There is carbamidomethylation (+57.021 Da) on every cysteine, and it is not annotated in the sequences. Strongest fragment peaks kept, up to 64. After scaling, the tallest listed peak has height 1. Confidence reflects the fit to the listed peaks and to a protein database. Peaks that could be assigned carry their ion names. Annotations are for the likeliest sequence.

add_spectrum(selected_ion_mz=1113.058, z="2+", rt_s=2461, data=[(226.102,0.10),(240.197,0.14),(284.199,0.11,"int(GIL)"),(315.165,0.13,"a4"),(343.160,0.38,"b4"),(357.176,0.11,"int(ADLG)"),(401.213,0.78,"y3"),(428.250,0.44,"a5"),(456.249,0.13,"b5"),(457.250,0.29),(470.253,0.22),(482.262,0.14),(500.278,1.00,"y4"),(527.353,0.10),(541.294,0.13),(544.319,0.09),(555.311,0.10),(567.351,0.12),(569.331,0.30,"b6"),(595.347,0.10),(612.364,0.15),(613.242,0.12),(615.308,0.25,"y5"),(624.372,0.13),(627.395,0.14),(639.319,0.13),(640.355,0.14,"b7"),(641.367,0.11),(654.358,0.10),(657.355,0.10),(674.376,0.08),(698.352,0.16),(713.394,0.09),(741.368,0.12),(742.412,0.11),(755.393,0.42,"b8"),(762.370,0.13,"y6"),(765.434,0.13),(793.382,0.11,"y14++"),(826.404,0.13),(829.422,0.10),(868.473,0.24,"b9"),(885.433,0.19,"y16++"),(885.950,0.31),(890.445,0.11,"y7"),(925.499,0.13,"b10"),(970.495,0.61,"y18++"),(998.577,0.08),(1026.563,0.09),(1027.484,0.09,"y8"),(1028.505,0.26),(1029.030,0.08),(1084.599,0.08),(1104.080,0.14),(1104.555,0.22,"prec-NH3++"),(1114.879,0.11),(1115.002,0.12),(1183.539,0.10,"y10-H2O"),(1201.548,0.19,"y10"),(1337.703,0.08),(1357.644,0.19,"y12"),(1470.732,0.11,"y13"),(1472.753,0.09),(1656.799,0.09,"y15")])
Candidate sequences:
#1 AVDGILADLGVSSHQFDVPER - 0.99
PTMs: none | Elemental formula: C97H153N27O33 | Cleavages seen: 15 of 20 | From protein: Ribosomal RNA small subunit methyltransferase H (rsmH, A0ABY0M789) | Protein positions: 88-108 | Stretches of unproven order: A1-D3, P19-R21

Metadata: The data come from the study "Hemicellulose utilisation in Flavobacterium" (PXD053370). This sample is of Flavobacterium sp. F52 origin. Conditions of this sample: strain: DSM2064 (UW101); material: whole cells; medium: minimal A medium with xyloglucan. Enzyme used for proteolysis: trypsin. Spectra were acquired on Orbitrap Fusion.